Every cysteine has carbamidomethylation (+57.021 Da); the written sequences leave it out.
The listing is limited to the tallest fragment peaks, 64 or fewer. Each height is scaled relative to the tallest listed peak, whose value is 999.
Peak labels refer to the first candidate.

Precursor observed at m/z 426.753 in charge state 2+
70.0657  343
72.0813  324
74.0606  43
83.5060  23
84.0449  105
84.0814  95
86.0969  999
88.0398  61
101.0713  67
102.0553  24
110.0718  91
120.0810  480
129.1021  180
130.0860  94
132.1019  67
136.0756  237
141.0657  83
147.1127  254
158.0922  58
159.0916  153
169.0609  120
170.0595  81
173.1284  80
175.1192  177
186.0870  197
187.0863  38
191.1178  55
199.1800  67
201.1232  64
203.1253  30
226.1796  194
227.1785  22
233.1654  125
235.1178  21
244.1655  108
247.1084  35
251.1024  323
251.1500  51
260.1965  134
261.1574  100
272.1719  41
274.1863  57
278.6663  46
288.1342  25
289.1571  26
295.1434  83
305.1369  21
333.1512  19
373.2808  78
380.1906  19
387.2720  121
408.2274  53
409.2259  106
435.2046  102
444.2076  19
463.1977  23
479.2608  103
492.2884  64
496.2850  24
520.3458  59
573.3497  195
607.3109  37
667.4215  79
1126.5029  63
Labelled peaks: {"y1 +K": 147.11, "y2 +I": 260.20, "y3 +I": 373.28, "y4 +F": 520.35, "y5 +F": 667.42, "b2 +AN": 186.09, "b3 +F": 333.15, "y1-H2O": 129.10, "y1-NH3": 130.09, "b2-NH3": 169.06, "b4-NH3": 463.20, "a2": 158.09, "FFI internal": 408.23, "imm(K-NH3)": 84.08, "imm(L/I)": 86.10, "imm(F)": 120.08}
Likeliest peptide: ANFFIIK - firm
Modifications: none; Measured neutral mass: 851.491 Da

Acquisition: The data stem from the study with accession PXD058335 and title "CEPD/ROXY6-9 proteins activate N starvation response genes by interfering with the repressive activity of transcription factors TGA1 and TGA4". This sample is of Arabidopsis thaliana origin. Recorded for this sample: strain: Col-0; material: root; treatment: biotin 150 µM, 1 h; extract: streptavidin pull-down of biotinylated proteins. Protein cleavage by trypsin. The measurements were made on Q Exactive HF. These are deconvoluted peaks, so an ion of higher charge, the precursor included, can appear at its 1+ m/z.